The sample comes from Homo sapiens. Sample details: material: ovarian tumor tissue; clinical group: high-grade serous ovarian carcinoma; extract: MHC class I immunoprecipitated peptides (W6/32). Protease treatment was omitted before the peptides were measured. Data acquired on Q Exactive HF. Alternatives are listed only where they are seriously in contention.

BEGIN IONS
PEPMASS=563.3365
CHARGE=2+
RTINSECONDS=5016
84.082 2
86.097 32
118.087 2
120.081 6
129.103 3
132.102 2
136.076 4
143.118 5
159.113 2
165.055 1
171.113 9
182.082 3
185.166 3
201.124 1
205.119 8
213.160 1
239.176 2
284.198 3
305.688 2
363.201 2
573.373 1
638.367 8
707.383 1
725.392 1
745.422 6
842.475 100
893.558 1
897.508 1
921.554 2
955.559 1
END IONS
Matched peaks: [(118.087, "y(1)"), (205.119, "y(2)"), (573.373, "y(5)"), (745.422, "y(7)"), (842.475, "y(8)"), (955.559, "y(9)"), (171.113, "b(2)"), (284.198, "b(3)"), (921.554, "b(9)"), (143.118, "a(2)"), (893.558, "a(9)"), (185.166, "internal LV-CO"), (213.160, "internal LV"), (638.367, "internal PGDRLV"), (86.097, "Imm-L/I")]
Best match: GLLPGDRLVSV 0.99
Modified residues: none
Formula: C50H88N14O15
Monoisotopic mass: 1124.6554 Da
Bonds covered: 6 of 10
Species: Homo sapiens
Neutral mass: 1124.658 Da
Stretches of unproven order: G1-L2, G5-D6, R7-V9